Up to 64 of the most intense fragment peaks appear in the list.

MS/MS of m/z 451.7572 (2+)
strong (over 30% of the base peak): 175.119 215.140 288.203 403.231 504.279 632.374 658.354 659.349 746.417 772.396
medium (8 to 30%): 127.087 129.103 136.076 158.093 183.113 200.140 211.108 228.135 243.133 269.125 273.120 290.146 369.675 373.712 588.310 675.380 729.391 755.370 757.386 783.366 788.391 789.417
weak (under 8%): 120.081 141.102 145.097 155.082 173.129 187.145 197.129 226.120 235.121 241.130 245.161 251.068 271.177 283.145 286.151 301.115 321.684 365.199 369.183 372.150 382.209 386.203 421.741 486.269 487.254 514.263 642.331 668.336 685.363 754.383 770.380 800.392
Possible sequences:
  INK[Carbamyl]TLDR [85%]
Mods: carbamylation on K3
Molecular formula: C37H67N13O13
Calculated mass: 901.4981 Da
Cleavages seen: 6 of 6
Species: Salpingoeca rosetta
Precursor neutral mass: 901.500 Da
Residues the ladder does not order: none
Interpreted peaks: y1-NH3 (158.09), y1 (175.12), a2 (200.14), b2-NH3 (211.11), b2 (228.14), y2-NH3 (273.12), y2 (290.15), b3-NH3 (382.21), y3-NH3 (386.20), y3 (403.23), y4-H2O (486.27), y4-NH3 (487.25), y4 (504.28), y5-NH3 (658.35), y5 (675.38), y6-NH3 (772.40), y6 (789.42)

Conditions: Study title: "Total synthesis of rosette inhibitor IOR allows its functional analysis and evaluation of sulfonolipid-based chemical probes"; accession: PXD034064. Protein digestion was performed with trypsin.